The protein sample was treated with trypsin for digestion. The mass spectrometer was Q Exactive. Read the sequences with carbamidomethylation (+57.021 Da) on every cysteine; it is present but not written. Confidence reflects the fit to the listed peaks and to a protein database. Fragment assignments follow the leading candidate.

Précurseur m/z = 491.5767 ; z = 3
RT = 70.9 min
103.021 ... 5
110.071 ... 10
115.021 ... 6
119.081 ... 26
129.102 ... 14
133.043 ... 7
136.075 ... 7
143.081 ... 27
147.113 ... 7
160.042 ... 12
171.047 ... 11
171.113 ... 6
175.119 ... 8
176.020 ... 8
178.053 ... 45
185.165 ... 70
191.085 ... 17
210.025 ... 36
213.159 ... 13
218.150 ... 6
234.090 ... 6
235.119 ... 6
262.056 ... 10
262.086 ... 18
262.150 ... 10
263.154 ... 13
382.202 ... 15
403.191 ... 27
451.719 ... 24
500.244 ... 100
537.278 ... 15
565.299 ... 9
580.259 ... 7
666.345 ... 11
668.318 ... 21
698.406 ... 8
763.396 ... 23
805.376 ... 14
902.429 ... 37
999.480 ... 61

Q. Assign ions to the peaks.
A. 175.12 y1 +R; 537.28 y5; 668.32 y6 +M; 805.38 y7 +H; 403.19 y7^2+; 902.43 y8 +P; 451.72 y8^2+; 999.48 y9 +P; 500.24 y9^2+; 580.26 y10^2+ +C; 213.16 b2 +VI; 185.17 a2; 234.09 int. TC-CO; 235.12 int. PH; 262.09 int. TC; 110.07 Imm-H; 133.04 Imm-C(cam); 136.08 Imm-Y

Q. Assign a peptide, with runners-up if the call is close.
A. VITCPPHMAYGAR
Confidence: 0.99

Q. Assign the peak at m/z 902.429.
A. What appears at m/z 902.429 is y8, namely the last 8 residues (PHMAYGAR), charge 1+.

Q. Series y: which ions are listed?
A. y1, y5, y6, y7, y8, y9 and y10.